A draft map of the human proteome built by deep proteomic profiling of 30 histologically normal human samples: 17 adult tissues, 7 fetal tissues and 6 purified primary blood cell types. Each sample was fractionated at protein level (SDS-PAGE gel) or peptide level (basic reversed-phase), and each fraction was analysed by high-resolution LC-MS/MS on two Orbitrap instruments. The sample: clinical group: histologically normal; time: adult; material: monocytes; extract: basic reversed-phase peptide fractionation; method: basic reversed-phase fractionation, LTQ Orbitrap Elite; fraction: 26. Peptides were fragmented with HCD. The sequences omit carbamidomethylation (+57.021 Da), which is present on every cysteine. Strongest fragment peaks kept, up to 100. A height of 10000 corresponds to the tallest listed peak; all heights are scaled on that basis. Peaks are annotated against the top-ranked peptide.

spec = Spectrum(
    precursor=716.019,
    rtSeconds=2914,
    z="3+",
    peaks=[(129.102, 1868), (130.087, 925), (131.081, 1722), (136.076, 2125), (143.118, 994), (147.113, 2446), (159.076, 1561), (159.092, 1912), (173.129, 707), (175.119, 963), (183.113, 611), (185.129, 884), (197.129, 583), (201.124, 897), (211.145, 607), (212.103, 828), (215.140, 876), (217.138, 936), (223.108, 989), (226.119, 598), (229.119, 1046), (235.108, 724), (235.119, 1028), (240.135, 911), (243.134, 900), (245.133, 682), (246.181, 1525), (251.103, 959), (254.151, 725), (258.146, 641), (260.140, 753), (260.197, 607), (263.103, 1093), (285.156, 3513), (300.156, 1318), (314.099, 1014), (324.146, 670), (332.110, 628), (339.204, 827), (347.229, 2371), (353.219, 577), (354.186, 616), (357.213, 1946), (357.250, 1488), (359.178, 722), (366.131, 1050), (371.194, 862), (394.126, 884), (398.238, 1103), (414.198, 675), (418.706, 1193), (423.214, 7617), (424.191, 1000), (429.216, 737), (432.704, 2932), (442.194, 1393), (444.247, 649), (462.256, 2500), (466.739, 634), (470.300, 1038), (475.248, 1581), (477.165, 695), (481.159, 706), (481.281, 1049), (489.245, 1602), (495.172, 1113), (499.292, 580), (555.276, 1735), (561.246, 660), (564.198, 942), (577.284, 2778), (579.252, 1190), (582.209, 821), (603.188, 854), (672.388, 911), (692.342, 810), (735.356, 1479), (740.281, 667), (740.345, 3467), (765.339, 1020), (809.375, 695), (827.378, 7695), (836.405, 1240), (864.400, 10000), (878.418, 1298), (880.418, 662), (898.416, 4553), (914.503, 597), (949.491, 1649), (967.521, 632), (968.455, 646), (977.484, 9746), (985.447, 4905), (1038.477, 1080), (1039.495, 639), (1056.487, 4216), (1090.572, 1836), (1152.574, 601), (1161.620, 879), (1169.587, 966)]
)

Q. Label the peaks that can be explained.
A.
m/z 147.113: y1+
m/z 246.181: y2+
m/z 347.229: y3+
m/z 462.256: y4+
m/z 577.284: y5+
m/z 740.345: y6+
m/z 827.378: y7+
m/z 898.416: y8+
m/z 985.447: y9+
m/z 1056.487: y10+
m/z 423.214: b3+
m/z 735.356: b6+
m/z 864.400: b7+
m/z 432.704: b7++
m/z 977.484: b8+
m/z 489.245: b8++
m/z 1090.572: b9+
m/z 129.102: y1-H2O+
m/z 130.087: y1-NH3+
m/z 444.247: y4-H2O+
m/z 809.375: y7-H2O+
m/z 1038.477: y10-H2O+
m/z 359.178: b6-H2O++
m/z 424.191: b7-NH3++
m/z 836.405: a7+
m/z 949.491: a8+
m/z 131.081: internal AS-CO
m/z 159.076: internal AS
m/z 173.129: internal TV-CO
m/z 183.113: internal TV-H2O
m/z 185.129: internal LA
m/z 201.124: internal TV
m/z 215.140: internal EL-CO
m/z 223.108: internal SY-CO
m/z 235.119: internal HP
m/z 243.134: internal EL
m/z 251.103: internal SY
m/z 314.099: internal DDT-H2O
m/z 324.146: internal WH
m/z 332.110: internal DDT
m/z 366.131: internal SYD
m/z 371.194: internal QEL
m/z 394.126: internal YDD
m/z 442.194: internal PSQE
m/z 481.159: internal SYDD
m/z 495.172: internal YDDT
m/z 555.276: internal PSQEL
m/z 136.076: imm. Y
m/z 159.092: imm. W

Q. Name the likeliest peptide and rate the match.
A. VWHPSQELLASASYDDTVK [confident, 99%]